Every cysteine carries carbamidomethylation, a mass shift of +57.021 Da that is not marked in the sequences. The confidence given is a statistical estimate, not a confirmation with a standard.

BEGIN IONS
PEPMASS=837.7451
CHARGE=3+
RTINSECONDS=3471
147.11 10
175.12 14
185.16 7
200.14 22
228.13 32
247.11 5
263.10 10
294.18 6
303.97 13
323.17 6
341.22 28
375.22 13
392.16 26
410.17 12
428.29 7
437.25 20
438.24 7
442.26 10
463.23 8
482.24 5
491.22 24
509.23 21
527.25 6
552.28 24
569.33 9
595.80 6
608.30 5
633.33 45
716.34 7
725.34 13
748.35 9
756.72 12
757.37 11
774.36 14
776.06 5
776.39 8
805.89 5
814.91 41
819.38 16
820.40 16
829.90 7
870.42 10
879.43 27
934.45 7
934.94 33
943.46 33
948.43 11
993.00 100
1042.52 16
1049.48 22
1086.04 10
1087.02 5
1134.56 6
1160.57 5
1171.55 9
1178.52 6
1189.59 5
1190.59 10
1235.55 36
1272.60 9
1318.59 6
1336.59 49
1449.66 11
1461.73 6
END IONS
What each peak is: y1 +K 147.11 | y3 +VE 375.22 | y10 1160.57 | y14++ 814.91 | y15++ +E 879.43 | y16++ +Q 943.46 | y17++ +V 993.00 | y18++ +V 1042.52 | y19++ +S 1086.04 | y20++ +P 1134.56 | b6 527.25 | y11-NH3 1272.60 | y13-H2O++ 757.37 | y15-H2O++ 870.42 | y16-H2O++ 934.45 | y16-NH3++ 934.94 | b5-H2O 410.17 | b6-H2O 509.23 | b7-H2O 608.30
Assignment: EGGPSVVQEPELEGSRQELDVEK
Reliability: high, 90%
Runners-up: nothing close
Mods: none | Formula: C105H171N29O42 | Monoisotopic mass: 2510.2136 Da | Precursor mass error: -0.1 ppm | Matched intensity: 38% | Cleavages seen: 10 of 22 | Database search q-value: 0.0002 | From protein: P antigen family, member 4 (Prostate associated) (PAGE4, A2VDY9) | Location: 54-76 | Species: Bos taurus | Neutral mass: 2510.213 Da | Order not shown by the fragments: E1-G3, P10-E13, G14-D20, V21-E22

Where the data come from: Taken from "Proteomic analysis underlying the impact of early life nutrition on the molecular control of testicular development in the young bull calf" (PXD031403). Species of origin: Bos taurus. The sample: material: testes parenchyma. The proteins were cleaved with trypsin. Instrument: Q Exactive; fragmentation: HCD.